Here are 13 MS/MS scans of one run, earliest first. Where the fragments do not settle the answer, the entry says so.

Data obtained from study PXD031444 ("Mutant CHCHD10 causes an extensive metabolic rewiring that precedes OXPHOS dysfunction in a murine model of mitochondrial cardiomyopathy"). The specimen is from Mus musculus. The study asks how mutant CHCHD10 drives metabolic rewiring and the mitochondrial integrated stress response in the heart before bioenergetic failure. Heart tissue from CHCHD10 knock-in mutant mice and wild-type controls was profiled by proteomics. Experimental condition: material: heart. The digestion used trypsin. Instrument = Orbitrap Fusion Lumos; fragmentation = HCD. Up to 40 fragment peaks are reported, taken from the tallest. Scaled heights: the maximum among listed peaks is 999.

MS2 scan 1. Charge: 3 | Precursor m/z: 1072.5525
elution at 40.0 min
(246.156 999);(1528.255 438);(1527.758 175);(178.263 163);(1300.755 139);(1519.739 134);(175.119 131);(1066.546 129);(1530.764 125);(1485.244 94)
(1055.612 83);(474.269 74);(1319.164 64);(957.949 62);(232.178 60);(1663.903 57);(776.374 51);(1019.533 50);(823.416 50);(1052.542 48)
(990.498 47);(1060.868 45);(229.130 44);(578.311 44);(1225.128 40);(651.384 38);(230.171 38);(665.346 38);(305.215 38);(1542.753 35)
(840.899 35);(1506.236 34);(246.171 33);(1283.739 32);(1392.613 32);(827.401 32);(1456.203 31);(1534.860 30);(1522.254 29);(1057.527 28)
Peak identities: 175.119 y1+ +R, 246.156 y2+ +A, 474.269 y4+ +LD, 1300.755 y9+, 1534.860 y11+ +YA, 1663.903 y12+ +E, 1225.128 y19++, 1319.164 y21++ +ST, 578.311 b3+ +(tmtpro)-GSE, 665.346 b4+ +S, 823.416 b6+ +TG, 1019.533 b8+ +PV, 776.374 b12++, 840.899 b13++ +E, 957.949 b15++ +YA, 1485.244 b22++, 229.130 y2-NH3+, 1283.739 y9-NH3+, 1066.546 parent-NH3+++, 305.215 whole tag
Candidates:
  (tmtpro)-GSESTGPVTC(cam)RDEYAPPK(tmtpro)AELDAR selected as M+1 | 90%
Theoretical neutral mass: 3213.6221 Da | Cleavages seen: 11 of 23 | Precursor neutral mass: 3214.636 Da (M+1 peak)

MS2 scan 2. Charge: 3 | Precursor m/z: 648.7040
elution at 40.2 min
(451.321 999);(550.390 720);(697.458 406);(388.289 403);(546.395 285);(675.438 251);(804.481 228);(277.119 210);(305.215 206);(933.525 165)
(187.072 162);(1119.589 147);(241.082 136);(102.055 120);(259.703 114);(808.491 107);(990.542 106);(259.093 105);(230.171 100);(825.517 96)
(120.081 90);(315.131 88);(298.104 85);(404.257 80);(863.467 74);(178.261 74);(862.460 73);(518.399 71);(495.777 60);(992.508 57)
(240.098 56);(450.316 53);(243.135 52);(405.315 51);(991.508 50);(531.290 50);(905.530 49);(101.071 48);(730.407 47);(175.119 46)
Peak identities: 451.321 y1+ +K(tmtpro), 550.390 y2+ +V, 697.458 y3+ +F, 825.517 y4+ +Q, 546.395 b2+ +K(tmtpro)L, 675.438 b3+ +E, 804.481 b4+ +E, 933.525 b5+ +E, 990.542 b6+ +G, 495.777 b6++, 1119.589 b7+ +E, 808.491 y4-NH3+, 405.315 a1+, 518.399 a2+, 905.530 a5+, 187.072 internal EG, 241.082 internal EE-H2O, 243.135 internal LE, 259.093 internal EE, 315.131 internal GEQ, 101.071 Q immonium, 102.055 E immonium, 120.081 F immonium, 305.215 whole tag
Candidates:
  K(tmtpro)LEEEGEQFVK(tmtpro) | 98%
Theoretical neutral mass: 1943.0861 Da | Cleavages seen: 9 of 10 | Precursor neutral mass: 1943.090 Da

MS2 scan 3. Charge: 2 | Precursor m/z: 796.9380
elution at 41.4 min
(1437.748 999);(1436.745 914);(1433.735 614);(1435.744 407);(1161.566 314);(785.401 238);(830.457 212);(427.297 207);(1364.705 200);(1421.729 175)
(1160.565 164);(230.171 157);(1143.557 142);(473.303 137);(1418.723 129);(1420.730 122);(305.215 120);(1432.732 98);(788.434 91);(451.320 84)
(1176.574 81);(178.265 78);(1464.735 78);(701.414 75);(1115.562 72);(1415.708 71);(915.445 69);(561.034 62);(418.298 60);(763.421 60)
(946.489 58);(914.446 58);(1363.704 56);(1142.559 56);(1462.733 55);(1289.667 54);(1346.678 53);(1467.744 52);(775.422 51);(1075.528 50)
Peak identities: 451.320 y1+ +K(tmtpro), 830.457 y4+ +E(na)VE, 418.298 b1+ +(tmtpro)-L, 763.421 b4+ +TED, 914.446 b5+ +E(na), 1142.559 b7+ +VE, 788.434 parent-NH3++, 305.215 whole tag
Candidates:
  (tmtpro)-LTEDEVEK(tmtpro), carrying a sodium ion in place of a proton (+21.982 Da) at an undetermined site | 40%
  something unlisted | 60%
Precursor neutral mass: 1591.861 Da

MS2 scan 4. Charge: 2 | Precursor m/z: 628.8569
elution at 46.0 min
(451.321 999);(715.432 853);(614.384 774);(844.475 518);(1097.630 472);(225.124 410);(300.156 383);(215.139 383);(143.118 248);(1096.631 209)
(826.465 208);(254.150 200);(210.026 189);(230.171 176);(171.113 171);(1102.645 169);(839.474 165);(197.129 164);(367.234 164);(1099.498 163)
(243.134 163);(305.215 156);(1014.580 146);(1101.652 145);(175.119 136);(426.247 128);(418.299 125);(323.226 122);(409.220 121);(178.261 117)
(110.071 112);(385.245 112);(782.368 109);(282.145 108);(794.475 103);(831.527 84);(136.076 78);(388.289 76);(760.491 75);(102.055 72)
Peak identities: 451.321 y1+ +K(tmtpro), 614.384 y2+ +Y, 715.432 y3+ +T, 844.475 y4+ +E, 1014.580 y6+ +GI, 243.134 b2+ +EL, 300.156 b3+ +G, 826.465 y4-H2O+, 225.124 b2-H2O+, 282.145 b3-H2O+, 102.055 a1+, 215.139 a2+, 143.118 internal LG-CO, 171.113 internal LG, 136.076 Y immonium, 305.215 whole tag
Candidates:
  ELGIETYK(tmtpro) | 65%
  ELGLETYK(tmtpro) | 30%
I/L variants: identical fragment masses.
Precursor neutral mass: 1255.699 Da

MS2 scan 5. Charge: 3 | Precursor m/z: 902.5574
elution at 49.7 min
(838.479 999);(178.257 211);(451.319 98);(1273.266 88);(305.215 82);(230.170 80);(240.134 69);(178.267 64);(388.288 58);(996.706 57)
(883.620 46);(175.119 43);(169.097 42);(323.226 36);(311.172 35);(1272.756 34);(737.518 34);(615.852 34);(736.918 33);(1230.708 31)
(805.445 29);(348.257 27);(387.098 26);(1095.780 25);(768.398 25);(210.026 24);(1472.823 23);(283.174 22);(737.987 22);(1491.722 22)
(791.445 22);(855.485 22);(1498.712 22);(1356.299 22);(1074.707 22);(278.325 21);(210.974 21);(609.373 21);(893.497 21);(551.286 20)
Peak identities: 451.319 y1+ +K(tmtpro), 883.620 y2+ +K(tmtpro), 996.706 y3+ +I, 1095.780 y4+ +V, 737.987 y7++ +IEH, 737.518 b1+ +(tmtpro)-K(tmtpro), 1230.708 b5+, 615.852 b5++, 1472.823 b7+ +IE, 736.918 b7++, 805.445 b8++ +H, 305.215 whole tag
Candidates:
  (tmtpro)-K(tmtpro)TNYDIEHVIK(tmtpro)K(tmtpro) selected as M+1 | 99%
Theoretical neutral mass: 2703.6430 Da | Cleavages seen: 7 of 11 | Precursor neutral mass: 2704.650 Da (M+1 peak)

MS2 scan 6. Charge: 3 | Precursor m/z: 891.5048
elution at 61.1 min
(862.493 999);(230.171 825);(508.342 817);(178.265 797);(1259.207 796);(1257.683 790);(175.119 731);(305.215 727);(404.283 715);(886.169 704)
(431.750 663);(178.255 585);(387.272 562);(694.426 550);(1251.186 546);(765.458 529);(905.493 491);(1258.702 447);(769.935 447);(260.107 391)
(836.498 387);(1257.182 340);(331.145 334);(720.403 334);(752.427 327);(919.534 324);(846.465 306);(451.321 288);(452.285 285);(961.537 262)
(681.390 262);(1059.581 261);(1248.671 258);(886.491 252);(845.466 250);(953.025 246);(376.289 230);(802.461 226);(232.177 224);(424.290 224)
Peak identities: 175.119 y1+ +R, 387.272 y3+ +VL, 862.493 y7+, 431.750 y7++, 452.285 b1+ +(tmtpro)-F, 681.390 b3+ +QT, 752.427 b4+ +A, 845.466 y7-NH3+, 424.290 a1+, 305.215 whole tag
Candidates:
  (tmtpro)-FQTAPPGK(tmtpro)YPN(deam)GFRDVLR | 80%
  something unlisted | 20%
Precursor neutral mass: 2671.493 Da

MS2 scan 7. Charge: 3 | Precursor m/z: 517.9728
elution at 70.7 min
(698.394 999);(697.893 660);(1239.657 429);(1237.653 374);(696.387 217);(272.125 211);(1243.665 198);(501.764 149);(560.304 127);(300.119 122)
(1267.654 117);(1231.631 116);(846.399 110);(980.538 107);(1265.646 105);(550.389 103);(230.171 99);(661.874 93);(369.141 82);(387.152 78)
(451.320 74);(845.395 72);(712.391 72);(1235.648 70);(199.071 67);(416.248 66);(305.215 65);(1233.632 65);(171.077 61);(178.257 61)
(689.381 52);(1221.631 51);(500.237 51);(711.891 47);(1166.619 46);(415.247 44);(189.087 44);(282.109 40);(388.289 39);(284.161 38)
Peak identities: 451.320 y1+ +K(tmtpro), 550.389 y2+ +V, 305.215 whole tag
Candidates:
  (tmtpro)-FSVNLDVK(tmtpro) + a sodium ion in place of a proton (+21.982 Da) (site open) | 25%
  something unlisted | 75%
Precursor neutral mass: 1550.897 Da

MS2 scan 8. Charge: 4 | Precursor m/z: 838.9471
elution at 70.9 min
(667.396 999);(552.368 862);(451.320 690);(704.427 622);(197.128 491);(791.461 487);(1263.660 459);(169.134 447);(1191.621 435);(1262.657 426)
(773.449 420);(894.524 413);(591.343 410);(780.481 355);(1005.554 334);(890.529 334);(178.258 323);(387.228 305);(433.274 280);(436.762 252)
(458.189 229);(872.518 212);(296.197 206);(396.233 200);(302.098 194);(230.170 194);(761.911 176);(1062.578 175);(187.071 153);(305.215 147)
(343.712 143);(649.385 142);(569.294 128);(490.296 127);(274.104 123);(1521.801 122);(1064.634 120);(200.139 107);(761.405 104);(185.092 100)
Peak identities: 451.320 y1+ +K(tmtpro), 552.368 y2+ +T, 667.396 y3+ +D, 780.481 y4+ +L, 894.524 y5+ +N, 1064.634 y7+ +GL, 1521.801 y12+, 761.405 y12++, 433.274 b1+ +(tmtpro)-Q, 490.296 b2+ +G, 591.343 b3+ +T, 704.427 b4+ +L, 791.461 b5+ +S, 890.529 b6+ +V, 1005.554 b7+ +D, 1062.578 b8+ +G, 1191.621 b9+ +E, 1262.657 b10+ +A, 649.385 y3-H2O+, 773.449 b5-H2O+, 872.518 b6-H2O+, 169.134 internal PV-CO, 185.092 internal SP, 187.071 internal GE, 197.128 internal PV, 274.104 internal GES, 296.197 internal PVV, 302.098 internal DGE, 458.189 internal PSGTD, 569.294 internal PVVGES, 305.215 whole tag, 761.911 y12++ M+1, 1263.660 b10+ M+1
Candidates:
  (tmtpro)-QGTLSVDGEAPVVGESPSGTDGLNLDTK(tmtpro) selected as M+1 | 99%
Theoretical neutral mass: 3350.7339 Da | Cleavages seen: 17 of 27 | Precursor neutral mass: 3351.759 Da (M+1 peak)

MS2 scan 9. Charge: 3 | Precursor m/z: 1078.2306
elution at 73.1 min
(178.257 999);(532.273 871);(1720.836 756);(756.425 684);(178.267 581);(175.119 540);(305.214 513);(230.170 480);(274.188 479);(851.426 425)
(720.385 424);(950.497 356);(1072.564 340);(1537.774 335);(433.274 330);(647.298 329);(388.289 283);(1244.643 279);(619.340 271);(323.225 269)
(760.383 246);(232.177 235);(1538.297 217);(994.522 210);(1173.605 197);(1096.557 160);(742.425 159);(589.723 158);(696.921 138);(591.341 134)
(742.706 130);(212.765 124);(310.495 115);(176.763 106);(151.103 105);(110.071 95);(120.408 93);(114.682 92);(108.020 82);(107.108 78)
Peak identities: 175.119 y1+ +R, 274.188 y2+ +V, 532.273 y4+ +EE, 647.298 y5+ +D, 760.383 y6+ +I, 1072.564 y9+ +AQL, 1173.605 y10+ +T, 1244.643 y11+ +A, 1720.836 y15+, 433.274 b1+ +(tmtpro)-Q, 619.340 b3+ +GE, 720.385 b4+ +T, 851.426 b5+ +M, 950.497 b6+ +V, 756.425 b8++ +EK(tmtpro), 994.522 b12++, 591.341 a3+, 305.214 whole tag
Candidates:
  (tmtpro)-QGETMVEK(tmtpro)PYSEATAQLIDEEVR selected as M+1 | 99%
Theoretical neutral mass: 3230.6626 Da | Cleavages seen: 14 of 22 | Precursor neutral mass: 3231.670 Da (M+1 peak)

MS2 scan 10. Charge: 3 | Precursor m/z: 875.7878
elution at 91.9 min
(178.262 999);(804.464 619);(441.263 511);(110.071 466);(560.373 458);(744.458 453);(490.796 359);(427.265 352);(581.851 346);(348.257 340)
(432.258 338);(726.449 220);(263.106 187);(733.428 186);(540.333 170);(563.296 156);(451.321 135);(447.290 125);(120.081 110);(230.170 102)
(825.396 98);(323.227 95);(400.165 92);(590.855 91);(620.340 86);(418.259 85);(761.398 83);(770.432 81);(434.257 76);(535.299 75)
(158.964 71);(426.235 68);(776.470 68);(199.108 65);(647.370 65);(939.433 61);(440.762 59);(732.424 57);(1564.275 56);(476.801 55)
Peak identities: 263.106 y2+ +PM(ox), 400.165 y3+ +H, 825.396 y7+, 447.290 b2+ +(tmtpro)-AA, 560.373 b3+ +L, 744.458 b5+ +PS, 441.263 b6++ +H, 490.796 b7++ +V, 540.333 b8++ +V, 590.855 b9++ +T, 770.432 b12++ +MLD, 199.108 y2-CH4SO+, 563.296 y5-CH4SO+, 761.398 y7-CH4SO+, 726.449 b5-H2O+, 432.258 b6-H2O++, 581.851 b9-H2O++, 647.370 b10-H2O++, 348.257 a1+, 426.235 internal PTNL, 110.071 H immonium, 120.081 F immonium
Candidates:
  (tmtpro)-AALPSHVVTMLDNFPTNLHPM(ox) | 70%
  (tmtpro)-AALPSHVVTMLDNFPTNLHP(ox)M | 25%
The doubt is over which residue is modified.
Precursor neutral mass: 2624.342 Da

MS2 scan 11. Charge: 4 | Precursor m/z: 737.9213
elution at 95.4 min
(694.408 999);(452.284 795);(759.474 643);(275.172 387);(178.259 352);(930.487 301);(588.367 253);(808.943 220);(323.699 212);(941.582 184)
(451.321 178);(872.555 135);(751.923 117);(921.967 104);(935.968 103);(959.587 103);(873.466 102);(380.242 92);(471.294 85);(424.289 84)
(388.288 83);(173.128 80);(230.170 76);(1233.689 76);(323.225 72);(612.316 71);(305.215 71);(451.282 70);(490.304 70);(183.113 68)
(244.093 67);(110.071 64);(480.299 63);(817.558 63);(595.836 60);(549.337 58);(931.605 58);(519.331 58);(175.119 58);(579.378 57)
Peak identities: 175.119 y1+ +R, 817.558 y4+ +PIK(tmtpro), 931.605 y5+ +N, 588.367 y7++ +LM, 452.284 b1+ +(tmtpro)-F, 549.337 b2+ +P, 759.474 b4+ +PL, 872.555 b5+ +I, 959.587 b6+ +S, 941.582 b6-H2O+, 424.289 a1+, 305.215 whole tag
Candidates:
  (tmtpro)-FPPLISINENDP(ox)DLMNPIK(tmtpro)R selected as M+1 | 45%
  (tmtpro)-FPPLISINENDPDLM(ox)NPIK(tmtpro)R selected as M+1 | 40%
  something unlisted | 15%
The doubt is over which residue is modified.
Precursor neutral mass: 2947.656 Da (M+1 peak)

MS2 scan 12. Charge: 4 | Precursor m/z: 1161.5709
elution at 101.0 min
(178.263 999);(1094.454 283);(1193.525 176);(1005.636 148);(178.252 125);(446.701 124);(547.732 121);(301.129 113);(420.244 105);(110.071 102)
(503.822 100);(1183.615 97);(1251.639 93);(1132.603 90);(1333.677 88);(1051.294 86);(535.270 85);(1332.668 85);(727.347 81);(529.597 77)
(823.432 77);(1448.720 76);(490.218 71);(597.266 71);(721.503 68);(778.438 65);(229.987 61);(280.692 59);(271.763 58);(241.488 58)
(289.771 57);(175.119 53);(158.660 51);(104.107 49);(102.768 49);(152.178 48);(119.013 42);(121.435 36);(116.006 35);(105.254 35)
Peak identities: 175.119 y1+ +R, 1005.636 y6+, 823.432 y11++, 1332.668 y20++, 1183.615 y28+++, 420.244 b1+ +(tmtpro)-D, 535.270 b2+ +D, 1094.454 b7+, 1193.525 b8+ +V, 110.071 H immonium
Candidates:
  (tmtpro)-DDNNESDVVESLDEIYHTGTFAQIHEMQDLGDK(tmtpro)LR selected as M+1 | 55%
  something unlisted | 45%
Precursor neutral mass: 4642.254 Da (M+1 peak)

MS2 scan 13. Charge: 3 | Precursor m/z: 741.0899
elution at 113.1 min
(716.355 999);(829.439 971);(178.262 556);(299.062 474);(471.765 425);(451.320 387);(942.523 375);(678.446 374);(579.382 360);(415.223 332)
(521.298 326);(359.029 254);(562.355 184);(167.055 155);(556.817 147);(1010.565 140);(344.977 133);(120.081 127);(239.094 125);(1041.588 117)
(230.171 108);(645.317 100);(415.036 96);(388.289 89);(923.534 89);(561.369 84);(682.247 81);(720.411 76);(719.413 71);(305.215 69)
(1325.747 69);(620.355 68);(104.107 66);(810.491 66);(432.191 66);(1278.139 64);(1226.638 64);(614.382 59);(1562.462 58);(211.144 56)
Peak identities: 451.320 y1+ +K(tmtpro), 579.382 y2+ +Q, 678.446 y3+ +V, 923.534 y5+ +NM, 1010.565 y6+ +S, 645.317 b4+, 716.355 b5+ +A, 829.439 b6+ +I, 942.523 b7+ +L, 1041.588 b8+ +V, 561.369 y2-H2O+, 562.355 y2-NH3+, 432.191 internal VSNM, 305.215 whole tag
Candidates:
  (tmtpro)-D(-h2o)DGAAILVAVSNMVQK(tmtpro) | 45%
  (tmtpro)-DD(-h2o)GAAILVAVSNMVQK(tmtpro) | 45%
The doubt is over which residue is modified.
Precursor neutral mass: 2220.248 Da